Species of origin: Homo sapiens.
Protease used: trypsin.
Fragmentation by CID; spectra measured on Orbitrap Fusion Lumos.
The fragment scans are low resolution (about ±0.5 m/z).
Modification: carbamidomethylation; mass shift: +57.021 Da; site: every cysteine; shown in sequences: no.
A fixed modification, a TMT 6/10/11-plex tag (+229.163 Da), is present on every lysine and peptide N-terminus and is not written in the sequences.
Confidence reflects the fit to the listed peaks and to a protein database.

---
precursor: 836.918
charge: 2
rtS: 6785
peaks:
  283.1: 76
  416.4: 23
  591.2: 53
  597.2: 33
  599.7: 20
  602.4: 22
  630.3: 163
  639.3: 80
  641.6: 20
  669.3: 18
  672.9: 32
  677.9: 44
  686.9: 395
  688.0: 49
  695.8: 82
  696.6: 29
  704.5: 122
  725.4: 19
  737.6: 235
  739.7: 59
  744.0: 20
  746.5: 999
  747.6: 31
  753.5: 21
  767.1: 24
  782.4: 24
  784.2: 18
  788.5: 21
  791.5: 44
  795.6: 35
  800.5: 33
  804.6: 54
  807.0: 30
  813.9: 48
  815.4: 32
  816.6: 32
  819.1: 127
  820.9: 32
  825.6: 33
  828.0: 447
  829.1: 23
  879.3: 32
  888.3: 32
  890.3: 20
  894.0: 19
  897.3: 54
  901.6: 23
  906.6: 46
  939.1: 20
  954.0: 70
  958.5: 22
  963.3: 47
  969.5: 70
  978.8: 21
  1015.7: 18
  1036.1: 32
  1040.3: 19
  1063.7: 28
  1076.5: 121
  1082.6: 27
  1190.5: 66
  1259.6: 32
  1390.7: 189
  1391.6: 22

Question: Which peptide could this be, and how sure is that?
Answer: ETMLSDGLNSLTY (almost certain)

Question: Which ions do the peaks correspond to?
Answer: 283.1 y2, 591.2 b3, 597.2 y5, 704.5 b4, 791.5 b5, 828.0 parent-18^2+, 888.3 b6-18, 906.6 b6, 963.3 b7, 969.5 y9, 1076.5 b8, 1082.6 y10, 1190.5 b9, 1259.6 b10-18, 1390.7 b11, 1391.6 b11 iso1